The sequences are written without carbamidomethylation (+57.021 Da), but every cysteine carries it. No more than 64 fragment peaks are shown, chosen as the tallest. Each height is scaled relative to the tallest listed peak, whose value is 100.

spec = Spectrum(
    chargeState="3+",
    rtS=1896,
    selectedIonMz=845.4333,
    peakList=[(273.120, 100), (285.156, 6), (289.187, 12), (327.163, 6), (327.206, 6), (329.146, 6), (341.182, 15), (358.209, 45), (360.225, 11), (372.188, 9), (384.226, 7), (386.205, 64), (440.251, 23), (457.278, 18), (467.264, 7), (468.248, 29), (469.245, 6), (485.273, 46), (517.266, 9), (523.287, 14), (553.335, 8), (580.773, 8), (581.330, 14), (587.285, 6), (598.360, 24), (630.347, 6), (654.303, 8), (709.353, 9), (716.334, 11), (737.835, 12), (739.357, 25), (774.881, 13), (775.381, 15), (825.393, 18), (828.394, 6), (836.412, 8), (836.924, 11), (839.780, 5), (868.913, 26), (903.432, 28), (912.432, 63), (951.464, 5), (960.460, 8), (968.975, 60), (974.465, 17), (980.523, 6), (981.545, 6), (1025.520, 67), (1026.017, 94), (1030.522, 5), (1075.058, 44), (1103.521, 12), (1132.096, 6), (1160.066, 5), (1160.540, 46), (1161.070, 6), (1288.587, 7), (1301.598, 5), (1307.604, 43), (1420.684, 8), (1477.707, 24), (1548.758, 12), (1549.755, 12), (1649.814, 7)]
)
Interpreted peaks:
  289.187 y3
  360.225 y4
  523.287 y5
  709.353 y7
  903.432 y9
  974.465 y10
  1103.521 y11
  1160.540 y12
  580.773 y12++
  1307.604 y13
  654.303 y13++
  1420.684 y14
  1477.707 y15
  739.357 y15++
  1548.758 y16
  774.881 y16++
  1649.814 y17
  825.393 y17++
  868.913 y18++
  912.432 y19++
  968.975 y20++
  1025.520 y21++
  1075.058 y22++
  273.120 b3
  386.205 b4
  485.273 b5
  598.360 b6
  828.394 y8-H2O
  960.460 y20-NH3++
  467.264 b5-H2O
  468.248 b5-NH3
  581.330 b6-NH3
  358.209 a4
  457.278 a5
  285.156 internal GNI
  327.206 internal NIV
  384.226 internal GNIV
  775.381 y16++ isotope
  1026.017 y21++ isotope
  1549.755 y16 isotope
Likeliest peptide: TGNIVIISSTAGLFGEAGHADYAAAK
Probability: 99%
Alternative assignments: nothing close
Molecular formula: C112H176N30O37
Mass error: -1.3 ppm
Explained intensity: 85%
From protein: NAD dependent epimerase/dehydratase family protein (MXAN_4370, Q1D480)
Position in protein: 133-158
Observed mass: 2533.278 Da
Order not fixed by the main ion series: T1-N3, G18-H19, A20-D21, A24-K26

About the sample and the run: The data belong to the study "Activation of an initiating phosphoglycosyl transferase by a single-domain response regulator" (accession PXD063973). The sample under study is from Myxococcus xanthus DK 1622. Protein digestion was performed with trypsin. Instrument = Orbitrap Exploris 480; fragmentation = HCD.